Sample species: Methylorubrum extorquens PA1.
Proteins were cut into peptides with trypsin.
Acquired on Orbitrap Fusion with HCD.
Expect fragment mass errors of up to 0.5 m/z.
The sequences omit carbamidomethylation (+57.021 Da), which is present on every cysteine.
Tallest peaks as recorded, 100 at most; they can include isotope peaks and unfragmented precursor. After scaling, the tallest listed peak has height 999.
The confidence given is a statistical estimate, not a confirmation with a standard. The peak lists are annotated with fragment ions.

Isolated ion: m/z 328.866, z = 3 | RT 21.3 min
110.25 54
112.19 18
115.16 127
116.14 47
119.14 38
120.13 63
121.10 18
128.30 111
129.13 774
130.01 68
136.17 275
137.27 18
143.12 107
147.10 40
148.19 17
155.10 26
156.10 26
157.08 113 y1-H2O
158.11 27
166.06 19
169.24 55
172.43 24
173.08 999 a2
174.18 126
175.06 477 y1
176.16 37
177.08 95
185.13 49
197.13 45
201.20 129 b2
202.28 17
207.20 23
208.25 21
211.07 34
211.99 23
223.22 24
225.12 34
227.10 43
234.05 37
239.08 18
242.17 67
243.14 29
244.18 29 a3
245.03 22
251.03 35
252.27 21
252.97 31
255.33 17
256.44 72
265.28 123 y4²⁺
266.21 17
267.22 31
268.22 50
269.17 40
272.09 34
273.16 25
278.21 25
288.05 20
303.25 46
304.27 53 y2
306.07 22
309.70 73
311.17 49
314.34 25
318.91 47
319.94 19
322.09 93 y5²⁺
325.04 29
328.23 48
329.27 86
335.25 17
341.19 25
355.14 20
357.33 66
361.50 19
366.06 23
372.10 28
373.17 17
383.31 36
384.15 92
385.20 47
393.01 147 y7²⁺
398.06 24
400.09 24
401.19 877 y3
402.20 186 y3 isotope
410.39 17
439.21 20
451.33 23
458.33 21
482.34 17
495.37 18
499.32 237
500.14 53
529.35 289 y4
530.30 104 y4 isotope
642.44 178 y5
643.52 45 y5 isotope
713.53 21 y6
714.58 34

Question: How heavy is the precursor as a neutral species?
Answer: 983.576 Da, from (m/z − 1.00728) × 3.

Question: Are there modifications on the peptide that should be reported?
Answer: No, nothing to report.

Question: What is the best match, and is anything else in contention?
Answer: SLAALKPER
Confidence: very strong

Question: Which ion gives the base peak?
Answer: At m/z 173.08 the ion is a2, which denotes the first 2 residues (SL), charge 1+, minus CO.

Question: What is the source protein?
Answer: MBL fold metallo-hydrolase (BK022_08955, A0A1S1P725), residues 239 to 247 (not unique: other genes encoding it, 2).